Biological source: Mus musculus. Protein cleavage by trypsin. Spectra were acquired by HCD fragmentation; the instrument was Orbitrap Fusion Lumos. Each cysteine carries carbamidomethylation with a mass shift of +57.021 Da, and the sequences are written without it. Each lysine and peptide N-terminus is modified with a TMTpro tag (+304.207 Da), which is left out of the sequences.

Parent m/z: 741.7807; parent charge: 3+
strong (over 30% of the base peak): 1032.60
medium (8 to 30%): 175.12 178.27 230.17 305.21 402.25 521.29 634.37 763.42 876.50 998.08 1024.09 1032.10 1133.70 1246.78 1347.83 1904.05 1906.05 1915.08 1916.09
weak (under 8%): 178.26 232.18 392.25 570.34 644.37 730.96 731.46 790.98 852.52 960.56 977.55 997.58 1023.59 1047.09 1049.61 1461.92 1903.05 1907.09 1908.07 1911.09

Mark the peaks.
y1 (175.12) | y3 (402.25) | y5 (644.37) | y7 (1133.70) | y8 (1246.78) | y9 (1347.83) | y10++ (730.96) | b1 (392.25) | b2 (521.29) | b3 (634.37) | b4 (763.42) | b5 (876.50) | b6 (977.55) | cleaved tag (305.21) | y10++ M+1 (731.46)

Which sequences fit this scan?
SELELTLGKLEQVR
Conf.: 0.99
Competing matches: none close

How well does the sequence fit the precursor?
Calculated m/z: 741.7783; error: +3.2 ppm.

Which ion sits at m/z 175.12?
Peak at m/z 175.12, assigned y1: the last residue (R), charge 1+.

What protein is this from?
Plectin (Plec, Q9QXS1), residues 1210 to 1223.

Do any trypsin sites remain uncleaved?
Missed after K9; count 1.